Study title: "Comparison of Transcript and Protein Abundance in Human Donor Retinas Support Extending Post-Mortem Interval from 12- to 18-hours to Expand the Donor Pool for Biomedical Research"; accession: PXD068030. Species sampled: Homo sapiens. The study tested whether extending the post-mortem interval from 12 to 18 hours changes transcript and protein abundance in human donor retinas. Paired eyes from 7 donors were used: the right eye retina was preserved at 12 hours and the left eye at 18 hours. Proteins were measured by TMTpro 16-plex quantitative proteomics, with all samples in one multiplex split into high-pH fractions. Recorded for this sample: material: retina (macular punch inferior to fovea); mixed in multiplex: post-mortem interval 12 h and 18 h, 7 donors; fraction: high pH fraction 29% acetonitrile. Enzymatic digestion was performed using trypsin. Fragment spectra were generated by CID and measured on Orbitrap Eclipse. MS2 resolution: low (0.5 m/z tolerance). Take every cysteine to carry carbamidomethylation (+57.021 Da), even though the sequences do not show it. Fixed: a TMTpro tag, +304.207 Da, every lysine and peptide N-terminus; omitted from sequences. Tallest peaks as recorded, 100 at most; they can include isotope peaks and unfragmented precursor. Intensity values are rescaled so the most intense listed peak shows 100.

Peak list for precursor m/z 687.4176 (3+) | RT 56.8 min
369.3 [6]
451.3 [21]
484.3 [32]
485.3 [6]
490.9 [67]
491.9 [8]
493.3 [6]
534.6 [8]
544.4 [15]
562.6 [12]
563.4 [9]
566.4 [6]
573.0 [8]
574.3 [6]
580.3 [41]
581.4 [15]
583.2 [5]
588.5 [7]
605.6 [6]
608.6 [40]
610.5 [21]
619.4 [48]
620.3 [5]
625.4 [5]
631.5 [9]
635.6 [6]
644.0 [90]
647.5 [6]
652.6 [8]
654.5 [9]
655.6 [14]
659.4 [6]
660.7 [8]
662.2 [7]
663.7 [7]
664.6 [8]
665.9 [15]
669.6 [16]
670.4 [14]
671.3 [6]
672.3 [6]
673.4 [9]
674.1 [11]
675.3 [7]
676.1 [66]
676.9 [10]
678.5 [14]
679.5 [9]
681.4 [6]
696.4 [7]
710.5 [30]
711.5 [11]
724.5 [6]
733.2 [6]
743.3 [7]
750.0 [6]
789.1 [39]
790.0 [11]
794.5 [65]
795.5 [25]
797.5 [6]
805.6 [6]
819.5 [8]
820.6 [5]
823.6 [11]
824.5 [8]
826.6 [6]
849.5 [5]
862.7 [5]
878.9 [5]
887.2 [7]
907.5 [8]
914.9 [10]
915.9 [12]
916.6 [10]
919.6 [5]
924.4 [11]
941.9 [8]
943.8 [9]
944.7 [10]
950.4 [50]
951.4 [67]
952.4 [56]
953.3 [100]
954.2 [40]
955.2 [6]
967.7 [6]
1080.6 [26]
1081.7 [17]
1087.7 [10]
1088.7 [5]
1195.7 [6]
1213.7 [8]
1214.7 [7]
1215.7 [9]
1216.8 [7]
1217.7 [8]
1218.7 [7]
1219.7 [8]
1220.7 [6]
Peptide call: KGADSGLLPEPVIR (confidence 99%)
Mods: only the fixed ones; Molecular formula: C80[13C]14H160N20[15N]4O26; Calculated monoisotopic mass: 2059.2287 Da; Precursor mass error: +1.1 ppm; Protein: Ankyrin-2 (ANK2, Q01484); Location: 2675-2688
Fragment ions: y4 (484.3), y6 (710.5), y7 (823.6), y10 (1080.6), y11 (1195.7), b2 (794.5), b4++ (490.9), b7++ (619.4), b8++ (676.1), b9++ (724.5), b10++ (789.1), b12++ (887.2), b13++ (943.8), b7-H2O++ (610.5), y4 isotope (485.3), y6 isotope (711.5), b2 isotope (795.5), y10 isotope (1081.7)